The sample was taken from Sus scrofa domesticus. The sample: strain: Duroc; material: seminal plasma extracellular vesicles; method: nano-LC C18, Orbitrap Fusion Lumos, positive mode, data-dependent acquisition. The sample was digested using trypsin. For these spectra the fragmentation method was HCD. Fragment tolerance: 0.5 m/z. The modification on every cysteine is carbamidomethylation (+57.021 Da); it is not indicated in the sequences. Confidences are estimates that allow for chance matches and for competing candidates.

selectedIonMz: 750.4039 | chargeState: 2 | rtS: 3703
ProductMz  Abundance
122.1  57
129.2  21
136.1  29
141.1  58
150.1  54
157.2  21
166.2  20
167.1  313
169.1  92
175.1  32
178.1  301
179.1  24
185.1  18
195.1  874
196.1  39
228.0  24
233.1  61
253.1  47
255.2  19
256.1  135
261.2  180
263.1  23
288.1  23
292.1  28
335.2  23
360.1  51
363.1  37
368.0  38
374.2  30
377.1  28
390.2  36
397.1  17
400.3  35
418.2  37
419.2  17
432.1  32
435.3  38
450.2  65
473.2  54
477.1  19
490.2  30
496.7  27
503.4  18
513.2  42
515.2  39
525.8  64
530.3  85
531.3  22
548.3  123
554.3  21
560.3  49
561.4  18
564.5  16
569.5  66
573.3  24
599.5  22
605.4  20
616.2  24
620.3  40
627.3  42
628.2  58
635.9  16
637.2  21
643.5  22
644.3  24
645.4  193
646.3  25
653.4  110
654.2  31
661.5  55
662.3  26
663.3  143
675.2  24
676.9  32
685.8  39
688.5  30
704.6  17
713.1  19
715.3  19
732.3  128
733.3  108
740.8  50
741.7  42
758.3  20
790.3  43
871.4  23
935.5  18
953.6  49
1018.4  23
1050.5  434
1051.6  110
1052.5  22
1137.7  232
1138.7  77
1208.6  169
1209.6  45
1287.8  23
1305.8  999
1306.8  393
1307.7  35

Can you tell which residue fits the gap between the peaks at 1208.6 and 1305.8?
They sit 97.2 apart, and that matches proline (P) (residue mass 97.1).

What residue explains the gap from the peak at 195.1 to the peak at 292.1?
The peaks are 97.0 apart, matching proline (P) with residue mass 97.1.

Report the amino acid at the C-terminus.
Arginine, symbol R.

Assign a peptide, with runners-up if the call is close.
- GHPASPYEIIFLR (99%)

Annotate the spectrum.
136.1 is imm(Y), 157.2 is y1-H2O, 167.1 is a2, 175.1 is y1, 195.1 is b2, 288.1 is y2, 292.1 is b3, 335.2 is a4, 363.1 is b4, 418.2 is y3-NH3, 432.1 is b5-H2O, 435.3 is y3, 450.2 is b5, 525.8 is y8²⁺, 530.3 is y4-H2O, 548.3 is y4, 643.5 is y5-H2O, 653.4 is y11²⁺, 661.5 is y5, 663.3 is b12²⁺, 935.5 is y7-H2O, 953.6 is y7, 1050.5 is y8, 1051.6 is y8+i, 1137.7 is y9, 1138.7 is y9+i, 1208.6 is y10, 1209.6 is y10+i, 1305.8 is y11, 1306.8 is y11+i

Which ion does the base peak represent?
m/z 1305.8: y11, the last 11 residues (PASPYEIIFLR), charge 1+.